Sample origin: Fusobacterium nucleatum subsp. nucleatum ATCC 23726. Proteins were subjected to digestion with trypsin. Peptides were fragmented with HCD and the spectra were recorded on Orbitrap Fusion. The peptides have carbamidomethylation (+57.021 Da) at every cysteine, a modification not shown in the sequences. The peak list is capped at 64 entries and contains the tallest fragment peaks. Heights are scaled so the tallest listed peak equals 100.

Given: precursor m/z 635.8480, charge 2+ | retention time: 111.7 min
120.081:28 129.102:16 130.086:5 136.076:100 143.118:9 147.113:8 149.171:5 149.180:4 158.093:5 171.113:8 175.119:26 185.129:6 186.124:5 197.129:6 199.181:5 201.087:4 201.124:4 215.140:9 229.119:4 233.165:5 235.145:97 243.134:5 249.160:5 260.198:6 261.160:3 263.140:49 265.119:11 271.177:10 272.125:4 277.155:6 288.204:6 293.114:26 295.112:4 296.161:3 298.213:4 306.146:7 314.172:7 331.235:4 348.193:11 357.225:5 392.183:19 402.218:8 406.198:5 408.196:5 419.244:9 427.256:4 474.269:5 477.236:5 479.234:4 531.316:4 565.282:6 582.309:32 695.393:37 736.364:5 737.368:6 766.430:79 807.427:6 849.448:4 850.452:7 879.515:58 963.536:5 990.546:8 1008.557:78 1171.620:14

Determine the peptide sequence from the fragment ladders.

The precursor's neutral mass is 1269.681 Da, given m/z 635.8480 and charge 2+.

Starting from water plus a proton (19.018), the y series reads from the C-terminus:
y1 175.119: +156.101 = R
y2 288.204: +113.085 = L/I
y3 419.244: +131.040 = M
y4 582.309: +163.065 = Y
y5 695.393: +113.084 = L/I
y6 766.430: +71.037 = A
y7 879.515: +113.085 = L/I
y8 1008.557: +129.042 = E
y9 1171.620: +163.063 = Y
Difference between MH+ and the last y ion: 99.07 = V

b ladder, starting at 1.007 for a proton, read from the N-terminus:
b2 263.140: +262.133 = a gap, perhaps V + Y
b3 392.183: +129.043 = E

The matched peptide is VYEIALYMLR, calculated mass 1269.679 Da. Caveat: nothing in these steps tells L from I.

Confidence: 99%
Identified fragments:
imm Y 136.076
a2 235.145
y6 766.430
y8 1008.557
y7 879.515
b2 263.140
y5 695.393
y4 582.309
y1 175.119
int(YE) 293.114
b3 392.183
y9 1171.620
int(YE-CO) 265.119
int(ALY) 348.193
y2-NH3 271.177
int(EI-CO) 215.140
y3 419.244
y3-NH3 402.218
y8-H2O 990.546
int(EIA) 314.172
y2 288.204
int(IA) 185.129
int(LY) 277.155
y4-NH3 565.282
int(EI) 243.134
int(LY-CO) 249.160
int(LYM) 408.196
int(YEI) 406.198
y1-NH3 158.093
int(YEIA) 477.236
int(YM) 295.112
int(ALYM) 479.234
int(IAL) 298.213
int(EIAL) 427.256
int(EIA-H2O) 296.161